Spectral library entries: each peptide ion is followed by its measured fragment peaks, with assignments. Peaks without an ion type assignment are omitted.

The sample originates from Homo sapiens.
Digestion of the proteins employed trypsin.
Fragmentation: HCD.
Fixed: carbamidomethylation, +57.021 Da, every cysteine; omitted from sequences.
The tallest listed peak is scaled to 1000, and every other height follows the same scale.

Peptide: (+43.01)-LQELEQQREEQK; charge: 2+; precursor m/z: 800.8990
129.10 Th, 765 <a1>
130.09 Th, 170 <y1-NH3>
147.11 Th, 414 <y1>
157.10 Th, 364 <b1>
215.14 Th, 155 <internal EL-CO>
230.11 Th, 366 <internal QE-CO>
240.10 Th, 172 <internal QE-H2O>
243.13 Th, 224 <internal EL>
257.16 Th, 487 <a2>
258.11 Th, 684 <internal QE>
258.14 Th, 425 <y2-NH3>
268.13 Th, 280 <b2-NH3>
275.17 Th, 205 <y2>
285.16 Th, 987 <b2>
371.19 Th, 733 <internal QEL>
397.17 Th, 426 <b3-NH3>
414.20 Th, 792 <b3>
527.28 Th, 158 <b4>
594.31 Th, 152 <y9++>
689.36 Th, 294 <y5>
713.85 Th, 256 <y11-H2O++>
714.34 Th, 262 <y11-NH3++>
722.86 Th, 299 <y11++>
792.39 Th, 394 <parent-NH3++>
817.42 Th, 261 <y6>
945.47 Th, 810 <y7>
1057.50 Th, 248 <y8-NH3>
1074.52 Th, 1000 <y8>
1170.57 Th, 213 <y9-NH3>
1187.60 Th, 883 <y9>
1298.63 Th, 217 <y10-H2O>
1299.62 Th, 281 <y10-NH3>
1309.60 Th, 158 <b10-NH3>
1316.64 Th, 824 <y10>
1326.64 Th, 152 <b10>
1427.69 Th, 159 <y11-NH3>
Match probability: 99%

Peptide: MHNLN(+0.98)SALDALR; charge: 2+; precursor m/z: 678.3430
110.07 Th, 119 <immonium H>
175.12 Th, 125 <y1>
241.11 Th, 110 <a2>
252.11 Th, 71 <internal HN>
269.11 Th, 1000 <b2>
271.18 Th, 14 <y2-NH3>
288.20 Th, 13 <y2>
359.24 Th, 260 <y3>
365.14 Th, 64 <b3-H2O>
365.19 Th, 19 <internal HNL>
366.12 Th, 39 <b3-NH3>
383.15 Th, 387 <b3>
468.24 Th, 49 <a4>
474.27 Th, 43 <y4>
480.22 Th, 14 <internal HNLN(+0.98)>
496.24 Th, 90 <b4>
587.35 Th, 41 <y5>
603.82 Th, 39 <y11-H2O++>
604.31 Th, 44 <y11-NH3++>
611.26 Th, 43 <b5>
612.82 Th, 286 <y11++>
658.39 Th, 110 <y6>
669.34 Th, 59 <parent-H2O++>
669.84 Th, 95 <parent-H2O++ isotope>
745.42 Th, 414 <y7>
843.42 Th, 36 <y8-NH3>
860.45 Th, 636 <y8>
973.54 Th, 383 <y9>
1069.57 Th, 40 <y10-H2O>
1070.55 Th, 90 <y10-NH3>
1087.58 Th, 761 <y10>
Match probability: 99%